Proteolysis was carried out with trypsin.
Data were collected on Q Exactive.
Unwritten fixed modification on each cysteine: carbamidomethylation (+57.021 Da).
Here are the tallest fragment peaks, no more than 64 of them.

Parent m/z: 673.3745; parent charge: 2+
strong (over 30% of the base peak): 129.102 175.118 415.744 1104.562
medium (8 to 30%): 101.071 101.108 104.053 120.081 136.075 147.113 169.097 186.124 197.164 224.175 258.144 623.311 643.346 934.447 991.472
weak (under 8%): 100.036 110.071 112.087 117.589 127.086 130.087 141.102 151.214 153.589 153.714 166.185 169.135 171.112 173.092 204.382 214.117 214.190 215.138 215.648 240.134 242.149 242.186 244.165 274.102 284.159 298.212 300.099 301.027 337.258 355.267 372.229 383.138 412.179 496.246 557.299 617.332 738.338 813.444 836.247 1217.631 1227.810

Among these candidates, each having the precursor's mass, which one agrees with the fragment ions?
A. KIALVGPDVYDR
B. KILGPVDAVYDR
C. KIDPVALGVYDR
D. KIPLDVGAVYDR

Candidate B, KILGPVDAVYDR.

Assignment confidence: confident, 99%
What each peak is: a1 (101.108), imm R-NH3 (112.087), imm Y (136.075), y1 (175.118), a2 (214.190), b2-H2O (224.175), b2 (242.186), b3-H2O (337.258), b3 (355.267), y9^2+ (496.246), y5 (623.311), y6 (738.338), y8 (934.447), y9 (991.472), y10 (1104.562), y11 (1217.631)